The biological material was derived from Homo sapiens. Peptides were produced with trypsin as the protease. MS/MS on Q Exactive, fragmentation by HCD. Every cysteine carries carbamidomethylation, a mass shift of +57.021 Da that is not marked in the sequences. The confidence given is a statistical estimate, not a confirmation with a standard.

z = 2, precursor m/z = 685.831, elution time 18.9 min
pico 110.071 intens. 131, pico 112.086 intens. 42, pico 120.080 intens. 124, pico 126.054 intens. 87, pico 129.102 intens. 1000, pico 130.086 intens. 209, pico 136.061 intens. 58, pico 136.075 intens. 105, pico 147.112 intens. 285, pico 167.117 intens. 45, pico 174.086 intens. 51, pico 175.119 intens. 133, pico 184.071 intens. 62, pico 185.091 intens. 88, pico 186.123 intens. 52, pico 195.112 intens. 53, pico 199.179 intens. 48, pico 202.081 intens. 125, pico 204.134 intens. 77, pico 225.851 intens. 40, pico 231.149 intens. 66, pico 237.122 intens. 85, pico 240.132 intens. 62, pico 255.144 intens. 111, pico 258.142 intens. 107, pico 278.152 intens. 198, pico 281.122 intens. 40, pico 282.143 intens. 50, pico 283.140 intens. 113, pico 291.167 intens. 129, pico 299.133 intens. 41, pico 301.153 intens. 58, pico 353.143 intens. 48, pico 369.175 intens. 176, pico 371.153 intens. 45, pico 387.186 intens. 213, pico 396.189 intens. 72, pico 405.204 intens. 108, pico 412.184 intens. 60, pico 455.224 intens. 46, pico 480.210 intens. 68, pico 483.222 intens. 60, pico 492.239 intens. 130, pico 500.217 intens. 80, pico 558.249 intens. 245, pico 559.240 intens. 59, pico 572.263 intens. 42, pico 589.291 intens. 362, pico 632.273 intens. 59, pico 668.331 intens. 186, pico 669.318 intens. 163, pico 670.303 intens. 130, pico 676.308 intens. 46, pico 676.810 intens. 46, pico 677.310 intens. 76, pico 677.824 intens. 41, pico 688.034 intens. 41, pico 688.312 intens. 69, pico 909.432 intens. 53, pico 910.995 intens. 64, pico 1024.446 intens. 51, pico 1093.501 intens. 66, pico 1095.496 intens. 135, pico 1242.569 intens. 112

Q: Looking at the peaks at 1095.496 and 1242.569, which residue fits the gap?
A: Gap 147.073: phenylalanine (F), residue mass 147.068.

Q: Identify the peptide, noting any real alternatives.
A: KFADTTVQSDMK 99%

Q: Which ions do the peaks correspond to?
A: {"147.112": "y1", "278.152": "y2", "480.210": "y4", "909.432": "y8", "455.224": "y8++", "1095.496": "y10", "1242.569": "y11", "129.102": "y1-H2O", "130.086": "y1-NH3", "120.080": "F immonium"}

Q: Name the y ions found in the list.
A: y1, y2, y4, y8, y10 and y11.

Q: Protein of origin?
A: Heat shock 70 kDa protein 6 (HSPA6, P17066), residues 79 to 90; the same sequence is also encoded elsewhere (other genes: 1).

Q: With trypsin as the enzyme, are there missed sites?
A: 1, located after K1.